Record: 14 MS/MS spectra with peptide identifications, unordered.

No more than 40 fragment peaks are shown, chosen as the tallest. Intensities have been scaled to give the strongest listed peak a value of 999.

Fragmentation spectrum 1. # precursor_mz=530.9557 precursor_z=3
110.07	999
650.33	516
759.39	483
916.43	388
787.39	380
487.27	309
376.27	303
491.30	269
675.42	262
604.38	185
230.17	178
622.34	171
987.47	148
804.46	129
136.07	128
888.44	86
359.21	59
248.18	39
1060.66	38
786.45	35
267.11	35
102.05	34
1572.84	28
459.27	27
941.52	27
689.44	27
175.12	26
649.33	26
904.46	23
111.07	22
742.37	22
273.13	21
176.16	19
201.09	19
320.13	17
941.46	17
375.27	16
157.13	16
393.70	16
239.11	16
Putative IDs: {"(+229.16)-EQYHEAIDK(+229.16)": "confident"}
Formula: C65[13C]8H113N15[15N]2O22 | Monoisotopic mass: 1589.8455 Da | Protein match: J domain-containing protein (NEMVEDRAFT_v1g174406, A7SUB0) | Species: Nematostella vectensis
Ions assigned:
376.27	y1
491.30	y2
604.38	y3
675.42	y4
804.46	y5
941.52	y6
359.21	b1
487.27	b2
650.33	b3
787.39	b4
916.43	b5
987.47	b6
786.45	y5-H2O
459.27	a2
622.34	a3
759.39	a4
888.44	a5
201.09	int(EA)
239.11	int(HE-CO)
267.11	int(HE)
102.05	immonium E
110.07	immonium H
136.07	immonium Y
230.17	tag ion
111.07	immonium H iso1

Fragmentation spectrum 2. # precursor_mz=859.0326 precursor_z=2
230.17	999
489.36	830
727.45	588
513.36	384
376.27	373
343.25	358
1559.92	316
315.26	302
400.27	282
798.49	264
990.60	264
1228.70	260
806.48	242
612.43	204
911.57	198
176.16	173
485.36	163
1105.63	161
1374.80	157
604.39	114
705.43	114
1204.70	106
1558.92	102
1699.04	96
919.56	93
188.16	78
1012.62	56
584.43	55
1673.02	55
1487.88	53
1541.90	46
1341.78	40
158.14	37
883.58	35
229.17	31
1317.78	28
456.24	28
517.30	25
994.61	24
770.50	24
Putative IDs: {"(+229.16)-IGLVDAITTDLK(+229.16)": "confident"}
Formula: C72[13C]8H139N15[15N]2O23 | Monoisotopic mass: 1716.0439 Da
Ions assigned:
376.27	y1
489.36	y2
604.39	y3
705.43	y4
806.48	y5
919.56	y6
990.60	y7
1105.63	y8
1204.70	y9
1317.78	y10
1374.80	y11
343.25	b1
400.27	b2
513.36	b3
612.43	b4
727.45	b5
798.49	b6
911.57	b7
1012.62	b8
1228.70	b10
1341.78	b11
994.61	b8-H2O
315.26	a1
485.36	a3
584.43	a4
770.50	a6
883.58	a7
230.17	tag ion

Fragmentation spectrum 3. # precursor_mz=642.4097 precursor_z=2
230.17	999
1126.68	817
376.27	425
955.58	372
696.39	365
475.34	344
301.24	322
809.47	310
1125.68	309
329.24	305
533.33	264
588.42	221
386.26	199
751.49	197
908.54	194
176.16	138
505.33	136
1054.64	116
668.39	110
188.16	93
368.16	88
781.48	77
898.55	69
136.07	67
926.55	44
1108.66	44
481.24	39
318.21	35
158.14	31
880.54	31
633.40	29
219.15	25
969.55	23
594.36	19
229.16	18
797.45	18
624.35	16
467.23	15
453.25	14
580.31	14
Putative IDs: {"(+229.16)-VGFYIVK(+229.16)": "confident"}
Formula: C58[13C]8H104N10[15N]2O13 | Monoisotopic mass: 1282.8055 Da
Ions assigned:
376.27	y1
475.34	y2
588.42	y3
751.49	y4
898.55	y5
955.58	y6
329.24	b1
386.26	b2
533.33	b3
696.39	b4
809.47	b5
908.54	b6
301.24	a1
505.33	a3
668.39	a4
781.48	a5
880.54	a6
633.40	precursor-H2O²⁺
368.16	int(GFY)
481.24	int(GFYI)
136.07	immonium Y
230.17	tag ion

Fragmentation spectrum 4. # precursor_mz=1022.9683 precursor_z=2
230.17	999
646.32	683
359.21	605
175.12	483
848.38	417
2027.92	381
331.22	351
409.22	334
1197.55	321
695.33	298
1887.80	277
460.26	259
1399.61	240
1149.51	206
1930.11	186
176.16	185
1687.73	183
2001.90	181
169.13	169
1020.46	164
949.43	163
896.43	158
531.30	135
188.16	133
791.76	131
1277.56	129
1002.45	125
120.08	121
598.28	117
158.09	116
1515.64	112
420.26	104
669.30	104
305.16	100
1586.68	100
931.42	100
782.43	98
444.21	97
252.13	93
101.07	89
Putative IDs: {"(+229.16)-ETADSDTAEQVMESFR": "confident"}
Formula: C81[13C]4H134N21[15N]O34S | Monoisotopic mass: 2043.9258 Da
Ions assigned:
175.12	y1
409.22	y3
669.30	y5
896.43	y7
1197.55	y10
1399.61	y12
359.21	b1
460.26	b2
531.30	b3
646.32	b4
848.38	b6
949.43	b7
1020.46	b8
1149.51	b9
1277.56	b10
158.09	y1-NH3
305.16	y2-NH3
931.42	b7-H2O
1002.45	b8-H2O
331.22	a1
101.07	immonium Q
120.08	immonium F
230.17	tag ion

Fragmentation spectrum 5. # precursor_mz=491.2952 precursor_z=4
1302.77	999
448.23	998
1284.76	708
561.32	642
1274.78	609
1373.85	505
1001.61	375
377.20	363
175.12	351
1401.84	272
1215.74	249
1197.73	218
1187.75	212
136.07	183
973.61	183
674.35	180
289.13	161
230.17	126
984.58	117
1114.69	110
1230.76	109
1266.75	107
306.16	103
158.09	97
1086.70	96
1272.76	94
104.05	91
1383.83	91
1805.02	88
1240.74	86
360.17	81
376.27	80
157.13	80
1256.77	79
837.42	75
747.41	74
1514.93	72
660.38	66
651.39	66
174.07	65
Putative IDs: {"(+229.16)-K(+229.16)REEITSVLAAMR": "confident"}
Formula: C79[13C]8H154N22[15N]2O24S | Monoisotopic mass: 1961.1498 Da | Protein match: 60S ribosomal protein L36 (NEMVEDRAFT_v1g191823, A7SNU0) | Species: Nematostella vectensis
Ions assigned:
175.12	y1
306.16	y2
377.20	y3
448.23	y4
561.32	y5
660.38	y6
747.41	y7
1001.61	b4
1114.69	b5
1215.74	b6
1302.77	b7
1401.84	b8
1514.93	b9
158.09	y1-NH3
289.13	y2-NH3
360.17	y3-NH3
984.58	b4-NH3
1197.73	b6-H2O
1284.76	b7-H2O
1383.83	b8-H2O
973.61	a4
1086.70	a5
1187.75	a6
1274.78	a7
1373.85	a8
104.05	immonium M
230.17	tag ion

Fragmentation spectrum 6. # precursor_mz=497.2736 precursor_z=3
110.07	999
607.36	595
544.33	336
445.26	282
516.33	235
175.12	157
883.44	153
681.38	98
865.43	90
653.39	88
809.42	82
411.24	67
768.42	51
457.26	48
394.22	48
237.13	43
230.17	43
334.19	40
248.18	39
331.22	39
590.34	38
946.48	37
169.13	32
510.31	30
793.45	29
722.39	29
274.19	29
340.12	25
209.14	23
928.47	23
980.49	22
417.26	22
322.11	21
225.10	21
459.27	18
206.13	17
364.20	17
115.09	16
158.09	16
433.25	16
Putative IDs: {"(+229.16)-TNVHSDPVHVR": "confident"}
Formula: C61[13C]4H105N20[15N]O19 | Monoisotopic mass: 1488.8000 Da | Protein match: cGMP-dependent protein kinase (NEMVEDRAFT_v1g244400, A7SCZ7) | Species: Nematostella vectensis
Ions assigned:
175.12	y1
274.19	y2
411.24	y3
206.13	y3²⁺
510.31	y4
607.36	y5
722.39	y6
809.42	y7
946.48	y8
331.22	b1
445.26	b2
544.33	b3
681.38	b4
768.42	b5
883.44	b6
980.49	b7
158.09	y1-NH3
394.22	y3-NH3
590.34	y5-NH3
928.47	y8-H2O
865.43	b6-H2O
417.26	a2
516.33	a3
653.39	a4
209.14	int(VH-CO)
225.10	int(HS)
237.13	int(VH)
322.11	int(HSD-H2O)
334.19	int(PVH)
340.12	int(HSD)
433.25	int(PVHV)
110.07	immonium H
230.17	tag ion

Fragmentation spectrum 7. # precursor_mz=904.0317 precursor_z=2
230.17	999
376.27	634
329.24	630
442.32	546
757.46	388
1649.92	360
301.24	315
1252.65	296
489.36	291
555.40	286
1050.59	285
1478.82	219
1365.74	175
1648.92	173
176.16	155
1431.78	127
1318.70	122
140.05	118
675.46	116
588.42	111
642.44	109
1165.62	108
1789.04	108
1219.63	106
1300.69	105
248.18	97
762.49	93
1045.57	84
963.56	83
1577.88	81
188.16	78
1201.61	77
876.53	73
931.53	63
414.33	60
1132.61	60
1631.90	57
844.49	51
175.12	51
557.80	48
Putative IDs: {"(+229.16)-VLLSDSSNSSVIK(+229.16)": "confident"}
Formula: C73[13C]8H141N17[15N]2O26 | Monoisotopic mass: 1806.0504 Da | Protein match: SMC hinge domain-containing protein (NEMVEDRAFT_v1g170847, A7SI31) | Species: Nematostella vectensis
Ions assigned:
376.27	y1
489.36	y2
588.42	y3
675.46	y4
762.49	y5
876.53	y6
963.56	y7
1050.59	y8
1165.62	y9
1252.65	y10
1365.74	y11
1478.82	y12
329.24	b1
442.32	b2
555.40	b3
642.44	b4
757.46	b5
844.49	b6
931.53	b7
1045.57	b8
1132.61	b9
1219.63	b10
1318.70	b11
1431.78	b12
1201.61	b10-H2O
1300.69	b11-H2O
301.24	a1
414.33	a2
230.17	tag ion

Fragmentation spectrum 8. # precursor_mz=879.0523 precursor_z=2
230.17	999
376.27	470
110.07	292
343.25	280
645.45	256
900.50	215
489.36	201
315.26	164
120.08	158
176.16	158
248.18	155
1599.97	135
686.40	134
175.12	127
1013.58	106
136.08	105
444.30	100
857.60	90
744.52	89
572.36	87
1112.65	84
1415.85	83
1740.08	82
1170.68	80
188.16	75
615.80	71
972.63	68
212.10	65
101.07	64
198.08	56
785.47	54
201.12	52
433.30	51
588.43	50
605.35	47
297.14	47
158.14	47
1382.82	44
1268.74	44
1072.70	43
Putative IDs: {"(+229.16)-LTQNVDLVGVLK(+229.16)": "confident"}
Formula: C74[13C]8H143N17[15N]2O22 | Monoisotopic mass: 1756.0864 Da | Protein match: C2 DOCK-type domain-containing protein (NEMVEDRAFT_v1g123, A7SWP8) | Species: Nematostella vectensis
Ions assigned:
376.27	y1
489.36	y2
588.43	y3
645.45	y4
744.52	y5
857.60	y6
972.63	y7
343.25	b1
444.30	b2
572.36	b3
686.40	b4
785.47	b5
900.50	b6
1013.58	b7
1112.65	b8
1268.74	b10
315.26	a1
101.07	immonium Q
230.17	tag ion

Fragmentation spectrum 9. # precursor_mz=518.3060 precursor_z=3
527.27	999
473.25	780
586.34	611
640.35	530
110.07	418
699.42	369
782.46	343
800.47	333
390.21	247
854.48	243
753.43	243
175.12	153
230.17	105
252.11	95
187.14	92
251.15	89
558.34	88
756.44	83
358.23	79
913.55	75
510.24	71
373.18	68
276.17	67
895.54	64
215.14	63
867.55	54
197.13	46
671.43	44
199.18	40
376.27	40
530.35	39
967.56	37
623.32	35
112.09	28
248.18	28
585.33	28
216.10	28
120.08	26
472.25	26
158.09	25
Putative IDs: {"(+229.16)-QDLLTLLHNTR": "confident"}
Formula: C65[13C]4H118N19[15N]O20 | Monoisotopic mass: 1551.8936 Da | Protein match: Enoyl-CoA delta isomerase 1, mitochondrial (NEMVEDRAFT_v1g202352, A7RUH9) | Species: Nematostella vectensis
Ions assigned:
175.12	y1
276.17	y2
390.21	y3
527.27	y4
640.35	y5
753.43	y6
854.48	y7
967.56	y8
358.23	b1
473.25	b2
586.34	b3
699.42	b4
800.47	b5
913.55	b6
158.09	y1-NH3
373.18	y3-NH3
510.24	y4-NH3
623.32	y5-NH3
782.46	b5-H2O
895.54	b6-H2O
558.34	a3
671.43	a4
187.14	int(LT-CO)
197.13	int(LT-H2O)
215.14	int(LT)
216.10	int(NT)
251.15	int(LH)
252.11	int(HN)
110.07	immonium H
112.09	immonium R-NH3
230.17	tag ion

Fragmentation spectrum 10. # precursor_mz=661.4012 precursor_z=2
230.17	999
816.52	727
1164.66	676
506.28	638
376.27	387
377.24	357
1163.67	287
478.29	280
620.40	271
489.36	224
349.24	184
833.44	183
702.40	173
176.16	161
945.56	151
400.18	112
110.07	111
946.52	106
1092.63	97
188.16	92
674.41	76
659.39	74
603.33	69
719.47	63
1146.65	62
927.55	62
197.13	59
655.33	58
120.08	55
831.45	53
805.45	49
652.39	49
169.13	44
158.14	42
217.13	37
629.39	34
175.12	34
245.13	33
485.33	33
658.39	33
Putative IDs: {"(+229.16)-FEPVMLK(+229.16)": "confident"}
Formula: C57[13C]8H106N10[15N]2O14S | Monoisotopic mass: 1320.7881 Da | Protein match: EF-hand domain-containing protein (NEMVEDRAFT_v1g248492, A7T1D5) | Species: Nematostella vectensis
Ions assigned:
376.27	y1
489.36	y2
620.40	y3
719.47	y4
816.52	y5
945.56	y6
377.24	b1
506.28	b2
603.33	b3
702.40	b4
833.44	b5
946.52	b6
927.55	y6-H2O
349.24	a1
478.29	a2
674.41	a4
805.45	a5
652.39	precursor-H2O²⁺
169.13	int(PV-CO)
197.13	int(PV)
120.08	immonium F
230.17	tag ion

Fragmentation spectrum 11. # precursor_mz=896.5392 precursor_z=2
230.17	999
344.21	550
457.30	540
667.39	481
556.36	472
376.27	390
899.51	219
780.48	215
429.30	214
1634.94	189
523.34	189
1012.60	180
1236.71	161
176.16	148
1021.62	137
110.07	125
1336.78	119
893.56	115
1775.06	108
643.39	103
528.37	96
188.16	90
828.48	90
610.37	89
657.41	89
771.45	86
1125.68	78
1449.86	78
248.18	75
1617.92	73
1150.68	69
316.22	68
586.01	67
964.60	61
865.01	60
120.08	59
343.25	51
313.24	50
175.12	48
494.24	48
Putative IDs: {"(+229.16)-NLVSQGALIGSFK(+229.16)": "confident"}
Formula: C76[13C]8H140N18[15N]2O22 | Monoisotopic mass: 1791.0660 Da | Protein match: C2 domain-containing protein (NEMVEDRAFT_v1g86315, A7RLZ1) | Species: Nematostella vectensis
Ions assigned:
376.27	y1
523.34	y2
610.37	y3
667.39	y4
780.48	y5
893.56	y6
964.60	y7
1021.62	y8
1236.71	y10
344.21	b1
457.30	b2
556.36	b3
643.39	b4
771.45	b5
828.48	b6
899.51	b7
1012.60	b8
1125.68	b9
316.22	a1
429.30	a2
528.37	a3
120.08	immonium F
230.17	tag ion

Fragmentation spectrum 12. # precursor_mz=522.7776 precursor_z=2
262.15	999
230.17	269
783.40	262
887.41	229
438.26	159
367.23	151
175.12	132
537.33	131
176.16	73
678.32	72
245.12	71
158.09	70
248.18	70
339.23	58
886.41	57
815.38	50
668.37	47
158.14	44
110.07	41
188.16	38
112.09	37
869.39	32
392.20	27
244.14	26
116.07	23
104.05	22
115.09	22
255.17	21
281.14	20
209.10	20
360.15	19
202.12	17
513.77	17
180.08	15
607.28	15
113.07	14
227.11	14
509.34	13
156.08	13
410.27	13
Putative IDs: {"(+229.16)-HAVMDSR": "confident"}
Formula: C40[13C]4H74N13[15N]O13S | Monoisotopic mass: 1043.5385 Da | Protein match: Kazal-like domain-containing protein (NEMVEDRAFT_v1g238351, A7RHQ6) | Species: Nematostella vectensis
Ions assigned:
175.12	y1
262.15	y2
607.28	y5
678.32	y6
367.23	b1
438.26	b2
537.33	b3
668.37	b4
783.40	b5
392.20	b5²⁺
158.09	y1-NH3
244.14	y2-H2O
245.12	y2-NH3
360.15	y3-NH3
339.23	a1
410.27	a2
509.34	a3
513.77	precursor-H2O²⁺
104.05	immonium M
110.07	immonium H
112.09	immonium R-NH3
230.17	tag ion

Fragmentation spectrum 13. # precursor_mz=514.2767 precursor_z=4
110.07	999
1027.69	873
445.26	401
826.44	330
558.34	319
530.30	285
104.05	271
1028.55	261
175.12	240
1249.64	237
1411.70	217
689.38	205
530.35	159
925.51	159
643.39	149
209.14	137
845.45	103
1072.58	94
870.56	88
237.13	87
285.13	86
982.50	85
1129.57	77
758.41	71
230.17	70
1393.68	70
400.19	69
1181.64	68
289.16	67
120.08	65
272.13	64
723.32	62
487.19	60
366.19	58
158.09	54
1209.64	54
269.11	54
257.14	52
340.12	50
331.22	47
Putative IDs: {"(+229.16)-TNIMHVFHSDILQNR": "confident"}
Formula: C87[13C]4H145N26[15N]O25S | Monoisotopic mass: 2053.0730 Da | Protein match: G domain-containing protein (NEMVEDRAFT_v1g198845, A7RLH3) | Species: Nematostella vectensis
Ions assigned:
175.12	y1
289.16	y2
530.30	y4
643.39	y5
758.41	y6
845.45	y7
982.50	y8
1129.57	y9
331.22	b1
445.26	b2
558.34	b3
689.38	b4
826.44	b5
925.51	b6
1072.58	b7
1209.64	b8
1411.70	b10
158.09	y1-NH3
272.13	y2-NH3
400.19	y3-NH3
257.14	y4-NH3²⁺
1393.68	b10-H2O
530.35	a3
1181.64	a8
209.14	int(HV-CO)
237.13	int(HV)
269.11	int(MH)
285.13	int(FH)
340.12	int(HSD)
487.19	int(FHSD)
104.05	immonium M
110.07	immonium H
120.08	immonium F
230.17	tag ion

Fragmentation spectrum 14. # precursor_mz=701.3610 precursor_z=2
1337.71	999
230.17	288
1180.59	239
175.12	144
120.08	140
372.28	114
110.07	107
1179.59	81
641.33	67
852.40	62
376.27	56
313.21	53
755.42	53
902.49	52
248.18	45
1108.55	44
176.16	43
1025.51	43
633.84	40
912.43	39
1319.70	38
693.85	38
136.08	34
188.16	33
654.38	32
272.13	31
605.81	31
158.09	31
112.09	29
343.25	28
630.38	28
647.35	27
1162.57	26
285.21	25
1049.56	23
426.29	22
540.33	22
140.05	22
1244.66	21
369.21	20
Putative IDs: {"(+229.16)-M(+15.99)INNTFFNR": "fairly confident"}
Formula: C59[13C]4H97N16[15N]O17S | Monoisotopic mass: 1400.7074 Da | Protein match: Ion transport domain-containing protein (NEMVEDRAFT_v1g232965, A7SB72) | Species: Nematostella vectensis
Ions assigned:
175.12	y1
912.43	y7
1025.51	y8
158.09	y1-NH3
272.13	y2-NH3
426.29	b2-CH4SO
540.33	b3-CH4SO
654.38	b4-CH4SO
755.42	b5-CH4SO
902.49	b6-CH4SO
1049.56	b7-CH4SO
112.09	immonium R-NH3
120.08	immonium F
230.17	tag ion

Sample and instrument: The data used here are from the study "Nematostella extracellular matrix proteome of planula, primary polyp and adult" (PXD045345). The sample was obtained from Nematostella vectensis. Cleaved with trypsin. Run on Q Exactive.